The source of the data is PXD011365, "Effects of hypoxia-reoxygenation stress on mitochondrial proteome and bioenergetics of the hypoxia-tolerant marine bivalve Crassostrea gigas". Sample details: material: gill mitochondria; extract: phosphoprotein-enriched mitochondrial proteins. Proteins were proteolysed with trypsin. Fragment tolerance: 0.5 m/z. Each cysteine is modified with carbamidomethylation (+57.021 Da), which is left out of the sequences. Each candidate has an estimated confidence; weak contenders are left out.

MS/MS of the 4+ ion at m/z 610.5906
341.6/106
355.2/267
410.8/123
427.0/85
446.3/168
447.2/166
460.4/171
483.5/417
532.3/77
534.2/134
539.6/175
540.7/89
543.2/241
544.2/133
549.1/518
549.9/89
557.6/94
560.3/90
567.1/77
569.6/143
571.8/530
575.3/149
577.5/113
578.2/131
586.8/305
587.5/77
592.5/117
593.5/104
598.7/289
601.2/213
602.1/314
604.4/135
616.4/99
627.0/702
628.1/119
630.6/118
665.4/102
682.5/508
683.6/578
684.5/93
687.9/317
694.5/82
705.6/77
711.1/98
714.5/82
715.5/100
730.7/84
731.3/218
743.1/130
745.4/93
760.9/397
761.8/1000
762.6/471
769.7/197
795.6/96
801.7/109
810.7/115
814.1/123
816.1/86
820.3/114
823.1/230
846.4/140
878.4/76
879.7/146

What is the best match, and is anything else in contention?
GVGPEKDHVFLQLSHLPPEVLK
Estimated confidence: confident
Also possible: none found

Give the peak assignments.
410.8 = b(8)²⁺ | 460.4 = b(9)²⁺ | 549.1 = b(15)³⁺ | 586.8 = b(16)³⁺ or y(15)³⁺ | 682.5 = y(6) | 683.6 = b(7) | 684.5 = b(7)+i | 711.1 = b(13)²⁺ | 760.9 = y(13)²⁺ | 761.8 = y(20)³⁺ | 795.6 = y(7) | 810.7 = y(14)²⁺ | 820.3 = b(8) | 823.1 = b(15)²⁺

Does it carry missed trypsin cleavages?
1 missed: after K6.

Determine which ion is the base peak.
m/z 761.8 represents y(20)³⁺, namely the last 20 residues (GPEKDHVFLQLSHLPPEVLK), charge 3+.

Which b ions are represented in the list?
b7, b8, b9, b13 and b15.